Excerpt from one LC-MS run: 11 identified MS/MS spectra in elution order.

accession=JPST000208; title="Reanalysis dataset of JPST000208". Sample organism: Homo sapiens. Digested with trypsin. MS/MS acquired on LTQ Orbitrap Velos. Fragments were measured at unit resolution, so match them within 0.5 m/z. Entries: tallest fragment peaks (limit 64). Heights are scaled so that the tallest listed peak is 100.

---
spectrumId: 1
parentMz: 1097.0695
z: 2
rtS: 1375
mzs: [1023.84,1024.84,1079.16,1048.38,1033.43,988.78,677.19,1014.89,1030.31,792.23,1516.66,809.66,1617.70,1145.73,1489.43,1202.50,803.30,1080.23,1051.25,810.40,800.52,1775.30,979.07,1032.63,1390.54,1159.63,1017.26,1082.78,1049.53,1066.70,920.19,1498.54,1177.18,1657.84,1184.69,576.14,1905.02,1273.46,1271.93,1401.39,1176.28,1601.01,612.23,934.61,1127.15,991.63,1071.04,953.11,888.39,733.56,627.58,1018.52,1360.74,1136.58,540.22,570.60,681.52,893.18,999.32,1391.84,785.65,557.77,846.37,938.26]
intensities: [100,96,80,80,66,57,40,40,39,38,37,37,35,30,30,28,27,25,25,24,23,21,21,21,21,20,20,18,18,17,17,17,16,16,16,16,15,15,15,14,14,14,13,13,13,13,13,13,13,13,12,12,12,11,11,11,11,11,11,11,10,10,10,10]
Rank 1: SGTQSDKVTLKGAKDC(cam)VEAAK (almost certain, 99%)
Modified residues: carbamidomethylation on C16
Protein: Vigilin (HDLBP, Q00341)
Precursor neutral mass: 2192.124 Da
Explained peaks:
- b6, 576.14
- y6, 677.19
- y7, 792.23
- y15-H2O++, 800.52
- b8, 803.30
- y15++, 809.66
- b17++, 888.39
- y8, 920.19
- b10-H2O, 999.32
- b10, 1017.26
- b20++, 1023.84
- y10, 1048.38
- y10 isotope, 1049.53
- b12, 1202.50
- b13, 1273.46
- y13, 1390.54
- b15, 1516.66
- y15, 1617.70

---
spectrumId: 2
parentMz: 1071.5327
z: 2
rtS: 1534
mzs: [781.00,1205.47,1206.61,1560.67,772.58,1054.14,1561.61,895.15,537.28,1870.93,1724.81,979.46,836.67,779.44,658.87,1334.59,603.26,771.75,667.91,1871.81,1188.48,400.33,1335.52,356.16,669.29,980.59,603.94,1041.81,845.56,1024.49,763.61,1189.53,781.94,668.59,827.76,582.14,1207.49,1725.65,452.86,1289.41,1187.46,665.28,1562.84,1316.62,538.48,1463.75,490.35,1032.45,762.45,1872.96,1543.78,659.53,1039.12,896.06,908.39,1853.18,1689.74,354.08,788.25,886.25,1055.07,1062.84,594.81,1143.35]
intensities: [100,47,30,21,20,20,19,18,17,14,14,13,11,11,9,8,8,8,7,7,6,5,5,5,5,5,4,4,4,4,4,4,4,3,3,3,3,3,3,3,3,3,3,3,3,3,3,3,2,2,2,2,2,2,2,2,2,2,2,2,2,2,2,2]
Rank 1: (pyro)-QLEVEPEEPEAENKHKPR (almost certain, 99%)
Modified residues: cyclisation to pyroglutamate on the N-terminus
Protein: Lon protease homolog, mitochondrial (LONP1, P36776)
Precursor neutral mass: 2141.051 Da
Explained peaks:
- b3, 354.08
- y3, 400.33
- y4, 537.28
- b5, 582.14
- y10++, 603.26
- y11-H2O++, 658.87
- y5, 665.28
- y11++, 667.91
- y6-NH3, 762.45
- y6, 779.44
- y13++, 781.00
- y14++, 845.56
- y15++, 895.15
- y7, 908.39
- y8, 979.46
- y8 isotope, 980.59
- y10-NH3, 1188.48
- y10-NH3 isotope, 1189.53
- y10, 1205.47
- y10 isotope, 1206.61
- y11-H2O, 1316.62
- y11, 1334.59
- y12, 1463.75
- y13-NH3, 1543.78
- y13, 1560.67
- y13 isotope, 1561.61
- y14, 1689.74
- b15-H2O, 1724.81
- b16, 1870.93
- b16 isotope, 1871.81

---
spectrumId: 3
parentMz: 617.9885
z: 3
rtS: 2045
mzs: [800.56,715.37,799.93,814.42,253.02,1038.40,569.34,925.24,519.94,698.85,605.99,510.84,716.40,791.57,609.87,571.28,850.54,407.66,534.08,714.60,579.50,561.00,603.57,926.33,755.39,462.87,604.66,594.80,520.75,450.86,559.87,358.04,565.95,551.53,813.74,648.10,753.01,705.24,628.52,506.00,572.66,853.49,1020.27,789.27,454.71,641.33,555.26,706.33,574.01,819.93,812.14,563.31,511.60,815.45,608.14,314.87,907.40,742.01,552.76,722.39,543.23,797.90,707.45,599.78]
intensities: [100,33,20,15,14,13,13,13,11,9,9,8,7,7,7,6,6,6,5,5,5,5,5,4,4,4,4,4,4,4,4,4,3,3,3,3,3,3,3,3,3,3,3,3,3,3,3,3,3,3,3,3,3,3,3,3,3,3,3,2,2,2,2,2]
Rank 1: EAAANGGSGPRAPVGSINAR (highly likely, 90%)
Modified residues: none
Protein: AF4/FMR2 family member 3 (AFF3, P51826)
Precursor neutral mass: 1850.944 Da
Explained peaks:
- b7, 571.28
- y15++, 698.85
- b9, 715.37
- y16++, 755.39

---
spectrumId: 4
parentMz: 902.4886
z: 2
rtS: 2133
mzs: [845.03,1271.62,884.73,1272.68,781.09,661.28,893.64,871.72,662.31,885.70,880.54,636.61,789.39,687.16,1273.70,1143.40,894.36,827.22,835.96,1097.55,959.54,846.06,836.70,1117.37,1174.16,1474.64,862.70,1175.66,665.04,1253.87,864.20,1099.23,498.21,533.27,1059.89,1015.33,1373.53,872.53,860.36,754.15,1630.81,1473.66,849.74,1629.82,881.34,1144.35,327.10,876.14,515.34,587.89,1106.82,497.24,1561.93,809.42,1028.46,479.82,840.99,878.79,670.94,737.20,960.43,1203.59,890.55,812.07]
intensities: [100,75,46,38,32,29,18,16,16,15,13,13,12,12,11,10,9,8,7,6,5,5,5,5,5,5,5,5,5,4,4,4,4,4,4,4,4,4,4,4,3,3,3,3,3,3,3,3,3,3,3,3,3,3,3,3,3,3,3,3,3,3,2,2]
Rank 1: DKSTTPGGTGIKPFLER (almost certain, 99%)
Modified residues: none
Protein: Anillin (ANLN, Q9NQW6)
Precursor neutral mass: 1802.963 Da
Explained peaks:
- b5, 533.27
- y11++, 587.89
- y12++, 636.61
- y5, 661.28
- y5 isotope, 662.31
- b7, 687.16
- y15++, 781.09
- y6, 789.39
- b9-H2O, 827.22
- y16++ or b9, 845.03
- prec-H2O++, 893.64
- prec-NH3++, 894.36
- y8, 959.54
- y8 isotope, 960.43
- b11, 1015.33
- y10, 1117.37
- b12, 1143.40
- b12 isotope, 1144.35
- y12, 1271.62
- y12 isotope, 1272.68
- y14, 1473.66
- b16, 1629.82
- b16 isotope, 1630.81

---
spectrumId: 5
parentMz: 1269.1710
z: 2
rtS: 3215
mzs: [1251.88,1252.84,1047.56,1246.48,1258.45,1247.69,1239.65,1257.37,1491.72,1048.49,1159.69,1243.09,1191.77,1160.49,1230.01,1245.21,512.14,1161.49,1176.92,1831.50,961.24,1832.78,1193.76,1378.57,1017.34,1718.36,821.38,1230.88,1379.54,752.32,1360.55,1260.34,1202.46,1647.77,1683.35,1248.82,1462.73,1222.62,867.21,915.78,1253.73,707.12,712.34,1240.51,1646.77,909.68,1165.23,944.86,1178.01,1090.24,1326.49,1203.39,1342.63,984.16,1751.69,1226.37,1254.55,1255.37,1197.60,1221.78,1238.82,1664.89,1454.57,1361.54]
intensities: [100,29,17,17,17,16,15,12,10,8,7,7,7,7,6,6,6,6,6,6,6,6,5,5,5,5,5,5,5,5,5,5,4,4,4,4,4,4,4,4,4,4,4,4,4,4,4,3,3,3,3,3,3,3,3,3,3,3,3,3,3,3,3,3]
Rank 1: RILELSGSSSEDSEKVIAGLYQR (highly likely, 90%)
Modified residues: none
Protein: DNA-dependent protein kinase catalytic subunit (PRKDC, P78527)
Precursor neutral mass: 2536.327 Da
Explained peaks:
- b4, 512.14
- b6, 712.34
- b7-NH3, 752.32
- y9, 1047.56
- y9 isotope, 1048.49
- a12 or y11-NH3, 1246.48
- b12-NH3, 1257.37
- prec-H2O++, 1260.34
- a14, 1462.73
- y15-NH3, 1664.89

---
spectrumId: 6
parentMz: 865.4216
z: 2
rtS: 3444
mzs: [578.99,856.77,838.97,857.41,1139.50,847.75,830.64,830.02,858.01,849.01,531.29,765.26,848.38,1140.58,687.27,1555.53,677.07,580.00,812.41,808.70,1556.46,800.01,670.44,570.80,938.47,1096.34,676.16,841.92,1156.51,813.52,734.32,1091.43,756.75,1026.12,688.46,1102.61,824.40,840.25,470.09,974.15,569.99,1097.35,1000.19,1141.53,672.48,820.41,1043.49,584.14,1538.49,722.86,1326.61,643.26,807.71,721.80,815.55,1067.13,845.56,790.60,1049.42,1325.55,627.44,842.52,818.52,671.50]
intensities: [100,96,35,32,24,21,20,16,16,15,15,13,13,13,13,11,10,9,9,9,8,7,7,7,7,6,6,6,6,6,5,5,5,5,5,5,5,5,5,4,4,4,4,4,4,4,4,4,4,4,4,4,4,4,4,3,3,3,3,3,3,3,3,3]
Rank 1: NSWGEPWGERGWLR (almost certain, 99%)
Modified residues: none
Protein: Cathepsin Z (CTSZ, Q9UBR2)
Precursor neutral mass: 1728.829 Da
Explained peaks:
- y4, 531.29
- y9++, 578.99
- y5-NH3, 670.44
- y5-NH3 isotope, 671.50
- y5, 687.27
- y5 isotope, 688.46
- y12++, 765.26
- y13++, 808.70
- b7-NH3, 840.25
- prec-H2O++, 856.77
- b7, 857.41
- b9, 1043.49
- y9-NH3, 1139.50
- y9-NH3 isotope, 1140.58
- y9, 1156.51
- y11-NH3, 1325.55
- b13-NH3, 1538.49
- b13, 1555.53
- b13 isotope, 1556.46

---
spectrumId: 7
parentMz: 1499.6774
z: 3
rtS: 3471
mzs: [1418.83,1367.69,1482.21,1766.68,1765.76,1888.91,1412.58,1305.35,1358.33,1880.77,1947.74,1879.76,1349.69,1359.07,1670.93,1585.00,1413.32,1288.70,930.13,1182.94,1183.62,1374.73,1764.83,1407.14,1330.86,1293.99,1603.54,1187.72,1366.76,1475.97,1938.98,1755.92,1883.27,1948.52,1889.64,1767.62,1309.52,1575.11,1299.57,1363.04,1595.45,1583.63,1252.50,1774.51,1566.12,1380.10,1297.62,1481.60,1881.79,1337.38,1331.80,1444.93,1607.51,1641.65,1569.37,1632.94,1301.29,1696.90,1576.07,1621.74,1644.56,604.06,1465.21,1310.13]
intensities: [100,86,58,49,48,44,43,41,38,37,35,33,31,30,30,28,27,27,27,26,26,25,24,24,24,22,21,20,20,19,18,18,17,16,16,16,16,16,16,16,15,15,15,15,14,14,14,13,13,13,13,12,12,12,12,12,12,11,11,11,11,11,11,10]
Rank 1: FPDEDEILEKDEALEDEDNKKDDGISFSNQTGPAWAGSER (highly likely, 90%)
Modified residues: none
Protein: Eukaryotic translation initiation factor 2 subunit 2 (EIF2S2, P20042)
Precursor neutral mass: 4496.010 Da
Explained peaks:
- b5, 604.06
- y22++, 1182.94
- b21++, 1252.50
- y24++, 1305.35
- b22++, 1309.52
- b23-H2O++, 1358.33
- y25++, 1363.04
- y37+++, 1380.10
- b27++, 1569.37
- y29++, 1583.63
- y30++, 1641.65
- b14, 1644.56
- y17, 1764.83
- y18, 1879.76
- y18 isotope, 1880.77
- y34++, 1883.27
- b16, 1888.91
- y35++, 1947.74

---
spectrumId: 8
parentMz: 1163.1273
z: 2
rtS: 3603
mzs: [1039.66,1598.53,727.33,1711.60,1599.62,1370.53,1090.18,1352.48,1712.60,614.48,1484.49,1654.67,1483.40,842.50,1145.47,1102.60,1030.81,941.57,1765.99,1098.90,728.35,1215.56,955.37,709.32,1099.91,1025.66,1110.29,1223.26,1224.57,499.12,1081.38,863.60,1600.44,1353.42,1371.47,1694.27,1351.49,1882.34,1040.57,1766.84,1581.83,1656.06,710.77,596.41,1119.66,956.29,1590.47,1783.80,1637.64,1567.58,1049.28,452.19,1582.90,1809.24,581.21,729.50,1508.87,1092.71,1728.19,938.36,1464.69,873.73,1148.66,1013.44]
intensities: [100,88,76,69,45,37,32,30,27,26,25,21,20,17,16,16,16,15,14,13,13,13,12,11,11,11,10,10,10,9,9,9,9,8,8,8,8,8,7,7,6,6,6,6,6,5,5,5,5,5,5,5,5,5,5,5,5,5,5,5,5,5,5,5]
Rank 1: SC(cam)PVVQSSQHLFLDLPKLEK (almost certain, 99%)
Modified residues: carbamidomethylation on C2
Protein: Methionine--tRNA ligase, cytoplasmic (MARS1, P56192)
Precursor neutral mass: 2324.240 Da
Explained peaks:
- y4-H2O, 499.12
- y5, 614.48
- y6-H2O, 709.32
- y6, 727.33
- y6 isotope, 728.35
- y7, 842.50
- y8-NH3, 938.36
- y16++, 941.57
- y8, 955.37
- b18++, 1025.66
- y18++, 1039.66
- b19++, 1090.18
- y9, 1102.60
- b10, 1110.29
- y19++, 1119.66
- y10, 1215.56
- b11, 1223.26
- y11 or b12-H2O, 1352.48
- b12, 1370.53
- b12 isotope, 1371.47
- b13, 1483.40
- y13, 1567.58
- b14, 1598.53
- b14 isotope, 1599.62
- y14-NH3, 1637.64
- y14, 1654.67
- b15, 1711.60
- b15 isotope, 1712.60

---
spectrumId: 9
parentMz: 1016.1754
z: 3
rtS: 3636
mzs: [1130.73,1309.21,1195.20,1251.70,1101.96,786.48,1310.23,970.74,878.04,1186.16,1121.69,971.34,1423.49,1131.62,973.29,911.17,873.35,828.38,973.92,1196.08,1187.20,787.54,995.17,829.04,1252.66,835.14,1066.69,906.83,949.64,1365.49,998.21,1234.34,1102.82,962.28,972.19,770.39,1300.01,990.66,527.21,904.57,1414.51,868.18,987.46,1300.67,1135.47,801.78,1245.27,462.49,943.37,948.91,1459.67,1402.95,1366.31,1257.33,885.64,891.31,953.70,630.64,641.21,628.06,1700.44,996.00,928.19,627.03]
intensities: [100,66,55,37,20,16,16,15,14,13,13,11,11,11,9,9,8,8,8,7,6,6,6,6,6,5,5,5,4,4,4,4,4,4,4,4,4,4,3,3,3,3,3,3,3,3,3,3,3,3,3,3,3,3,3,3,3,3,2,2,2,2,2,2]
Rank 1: SNDIDLEGFDSVVSSTEKLSHPTTSRPK (highly likely, 90%)
Modified residues: none
Protein: SH3 domain-containing kinase-binding protein 1 (SH3KBP1, Q96B97)
Precursor neutral mass: 3045.504 Da
Explained peaks:
- b5-H2O, 527.21
- b6-NH3, 641.21
- b7-NH3, 770.39
- y7, 786.48
- y15++, 828.38
- y24+++, 873.35
- y16++, 878.04
- y25+++, 911.17
- y18++, 970.74
- b9-H2O, 973.29
- y20++, 1101.96
- y21-H2O++, 1121.69
- y21++, 1130.73
- y22-H2O++, 1186.16
- y22++, 1195.20
- y11, 1251.70
- y11 isotope, 1252.66
- y24++, 1309.21
- y26++, 1423.49

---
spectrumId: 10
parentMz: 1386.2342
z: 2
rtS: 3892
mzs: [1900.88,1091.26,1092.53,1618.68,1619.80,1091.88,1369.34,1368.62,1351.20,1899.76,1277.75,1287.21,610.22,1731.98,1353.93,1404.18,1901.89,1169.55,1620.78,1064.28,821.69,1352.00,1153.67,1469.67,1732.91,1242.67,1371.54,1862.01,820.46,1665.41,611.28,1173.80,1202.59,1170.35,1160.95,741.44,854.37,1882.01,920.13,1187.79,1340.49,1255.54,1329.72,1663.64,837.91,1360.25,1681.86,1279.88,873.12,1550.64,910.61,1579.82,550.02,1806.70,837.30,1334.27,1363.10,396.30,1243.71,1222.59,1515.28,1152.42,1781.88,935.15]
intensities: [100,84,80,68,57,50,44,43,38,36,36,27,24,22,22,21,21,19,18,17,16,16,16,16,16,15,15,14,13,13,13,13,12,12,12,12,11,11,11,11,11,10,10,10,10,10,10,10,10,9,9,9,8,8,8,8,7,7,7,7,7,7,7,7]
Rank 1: SLSFPILNPALSQPSQPSSPLPGSHGR (highly likely, 90%)
Modified residues: none
Protein: RING finger protein 214 (RNF214, Q8ND24)
Precursor neutral mass: 2770.454 Da
Explained peaks:
- y6, 610.22
- y6 isotope, 611.28
- y8, 820.46
- b8-H2O, 854.37
- y21++, 1064.28
- y11, 1091.26
- b11, 1153.67
- y12-NH3, 1202.59
- b12-H2O, 1222.59
- y24++, 1242.67
- b13, 1368.62
- y16, 1618.68
- y16 isotope, 1619.80
- y17, 1731.98
- y17 isotope, 1732.91
- y19, 1899.76

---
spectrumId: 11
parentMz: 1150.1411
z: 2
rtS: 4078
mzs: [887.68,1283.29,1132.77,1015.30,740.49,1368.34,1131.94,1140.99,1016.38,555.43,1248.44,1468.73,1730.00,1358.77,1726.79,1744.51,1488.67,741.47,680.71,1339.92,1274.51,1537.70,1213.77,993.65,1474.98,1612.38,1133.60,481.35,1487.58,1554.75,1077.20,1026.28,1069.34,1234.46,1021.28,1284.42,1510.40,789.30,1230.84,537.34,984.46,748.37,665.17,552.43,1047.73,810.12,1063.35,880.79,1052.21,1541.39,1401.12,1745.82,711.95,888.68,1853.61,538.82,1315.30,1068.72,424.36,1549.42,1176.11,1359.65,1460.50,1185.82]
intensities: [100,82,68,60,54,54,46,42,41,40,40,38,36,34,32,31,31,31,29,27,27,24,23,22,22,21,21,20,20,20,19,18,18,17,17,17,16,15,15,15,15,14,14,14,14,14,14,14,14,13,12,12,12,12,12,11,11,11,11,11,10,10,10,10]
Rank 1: ELAQQIEEETIKFGKPLGIR (highly likely, 90%)
Modified residues: none
Protein: Probable ATP-dependent RNA helicase DDX23 (DDX23, Q9BUQ8)
Precursor neutral mass: 2298.268 Da
Explained peaks:
- b4-H2O, 424.36
- y5-H2O, 537.34
- b5-H2O, 552.43
- y5, 555.43
- y7, 740.49
- y7 isotope, 741.47
- y8, 887.68
- y8 isotope, 888.68
- y17++, 993.65
- b19++, 1063.35
- prec-H2O++, 1140.99
- y12, 1358.77
- y12 isotope, 1359.65
- y15, 1730.00